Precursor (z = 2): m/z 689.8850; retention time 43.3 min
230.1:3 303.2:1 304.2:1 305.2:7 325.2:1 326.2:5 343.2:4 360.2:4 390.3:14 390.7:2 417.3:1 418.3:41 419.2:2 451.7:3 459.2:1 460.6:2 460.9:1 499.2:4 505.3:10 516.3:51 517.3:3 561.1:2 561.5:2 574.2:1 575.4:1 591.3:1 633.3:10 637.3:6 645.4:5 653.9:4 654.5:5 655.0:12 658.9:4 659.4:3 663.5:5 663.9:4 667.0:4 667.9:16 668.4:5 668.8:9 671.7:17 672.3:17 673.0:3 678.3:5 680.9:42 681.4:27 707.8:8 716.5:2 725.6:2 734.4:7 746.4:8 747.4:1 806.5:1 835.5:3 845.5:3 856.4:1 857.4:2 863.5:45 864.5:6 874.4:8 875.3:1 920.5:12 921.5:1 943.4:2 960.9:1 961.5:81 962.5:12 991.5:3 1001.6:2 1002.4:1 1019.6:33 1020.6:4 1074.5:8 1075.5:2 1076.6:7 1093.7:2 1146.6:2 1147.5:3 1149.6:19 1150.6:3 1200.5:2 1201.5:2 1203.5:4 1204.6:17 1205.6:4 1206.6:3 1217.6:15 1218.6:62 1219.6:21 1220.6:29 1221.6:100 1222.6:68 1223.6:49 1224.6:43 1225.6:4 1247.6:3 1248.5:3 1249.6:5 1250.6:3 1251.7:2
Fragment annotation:
303.2: y2
343.2: y3-17
360.2: y3
390.3: a1
418.3: b1
419.2: b1 M+1
459.2: y4
499.2: y5-17
505.3: b2
516.3: y5
517.3: y5 M+1
633.3: b3
645.4: y6
680.9: precursor-18(2+)
734.4: b4
746.4: y7
747.4: y7 M+1
835.5: a5
845.5: b5-18
863.5: b5
864.5: b5 M+1
874.4: y8
875.3: y8 M+1
920.5: b6
921.5: b6 M+1
961.5: y9
962.5: y9 M+1
991.5: a7
1019.6: b7
1020.6: b7 M+1
1076.6: b8
1204.6: b9
1205.6: b9 M+1
Sequence: [TMTpro]-ISQTEGVGQR (confident)
Calculated monoisotopic mass: 1377.7537 Da
Precursor error: +1.3 ppm
Explained intensity: 40%
Cleavages seen: 9 of 9
Protein: Probable helicase HelY (KY5_1432c, A0A291Q3V7)
Position in protein: 847-856
Organism: Streptomyces formicae

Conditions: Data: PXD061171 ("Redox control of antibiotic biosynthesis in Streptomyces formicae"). The sample was prepared from Streptomyces formicae. Recorded for this sample: material: whole-cell biomass; medium: SFM agar; time: 5 days growth. The protease here was trypsin. Acquisition details: instrument Orbitrap Eclipse, fragmentation CID. Low-resolution MS/MS; allow 0.5 m/z on fragment masses.